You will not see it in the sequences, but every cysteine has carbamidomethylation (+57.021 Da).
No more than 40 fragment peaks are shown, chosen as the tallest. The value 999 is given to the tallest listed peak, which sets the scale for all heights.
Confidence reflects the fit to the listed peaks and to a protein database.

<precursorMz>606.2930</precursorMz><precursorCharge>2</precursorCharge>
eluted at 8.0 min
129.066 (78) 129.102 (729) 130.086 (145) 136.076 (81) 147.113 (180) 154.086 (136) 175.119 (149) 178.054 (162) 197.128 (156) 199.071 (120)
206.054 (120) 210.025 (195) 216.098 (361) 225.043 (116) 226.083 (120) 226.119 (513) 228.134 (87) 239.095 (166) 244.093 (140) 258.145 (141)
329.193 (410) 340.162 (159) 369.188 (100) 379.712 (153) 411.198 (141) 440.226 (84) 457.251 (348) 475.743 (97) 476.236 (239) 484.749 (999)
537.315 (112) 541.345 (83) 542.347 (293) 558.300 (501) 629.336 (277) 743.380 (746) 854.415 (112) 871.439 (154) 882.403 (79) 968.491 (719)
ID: NEPQNATGAPGR, firm, 99%
Chemical formula: C48H78N18O19; Calculated monoisotopic mass: 1210.5691 Da; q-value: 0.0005; Source protein: Ras-related protein Rab-5C (RAB5C, P51148); Precursor neutral mass: 1210.571 Da; Residues whose order the peaks leave open: N1-E2, G8-A9, P10-G11
Marked peaks: [(129.066, "int. GA"), (175.119, "y(1)"), (216.098, "a(2)"), (226.083, "b(2)-H2O"), (226.119, "int. PQ"), (244.093, "b(2)"), (329.193, "y(3)"), (340.162, "int. PQN"), (411.198, "int. PQNA"), (440.226, "y(5)-NH3"), (457.251, "y(5)"), (475.743, "y(10)-H2O²⁺"), (476.236, "y(10)-NH3²⁺"), (484.749, "y(10)²⁺"), (558.300, "y(6)"), (629.336, "y(7)"), (743.380, "y(8)"), (854.415, "y(9)-NH3"), (871.439, "y(9)"), (968.491, "y(10)")]

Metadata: The sample was obtained from Homo sapiens. Single oocytes lysed in RapiGest, reduced with DTT, alkylated with iodoacetamide, digested with trypsin, desalted on StageTips; label-free LC-MS/MS on a Q Exactive HF. Recorded for this sample: material: oocyte (single cell); time: germinal vesicle stage; treatment: none (immature). Proteolytic enzyme: trypsin. MS2 spectra: HCD, acquired on Q Exactive HF.